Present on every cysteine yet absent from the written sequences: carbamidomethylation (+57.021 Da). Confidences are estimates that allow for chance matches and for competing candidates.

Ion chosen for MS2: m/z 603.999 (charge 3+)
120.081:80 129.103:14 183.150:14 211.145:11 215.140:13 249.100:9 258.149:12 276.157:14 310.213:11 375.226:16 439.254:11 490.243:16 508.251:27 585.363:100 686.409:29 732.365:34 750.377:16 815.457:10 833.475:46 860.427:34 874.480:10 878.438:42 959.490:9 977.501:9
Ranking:
  ELQHIEQVFTPLVEK: 99%
Mods: none; Calculated monoisotopic mass: 1808.9672 Da; Backbone bonds with an ion: 8 of 14; Precursor neutral mass: 1808.975 Da
Peaks accounted for: immonium F = 120.081, y1-H2O = 129.103, int. PL-CO = 183.150, int. PL = 211.145, a2 = 215.140, y2-H2O = 258.149, y2 = 276.157, int. PLV = 310.213, y3 = 375.226, int. PLVE = 439.254, b4-H2O = 490.243, b4 = 508.251, y5 = 585.363, y6 = 686.409, b6-H2O = 732.365, b6 = 750.377, y7-H2O = 815.457, y7 = 833.475, b7-H2O = 860.427, b7 = 878.438, b8-H2O = 959.490, b8 = 977.501

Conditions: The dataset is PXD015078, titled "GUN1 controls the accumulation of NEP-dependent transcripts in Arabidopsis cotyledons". The sample derives from Arabidopsis thaliana. The sample: strain: Col-0; genotype: wild type; material: seedlings (cotyledons); treatment: lincomycin; time: 6 days after sowing; extract: soluble protein fraction. Protein cleavage by trypsin. Run on Q Exactive.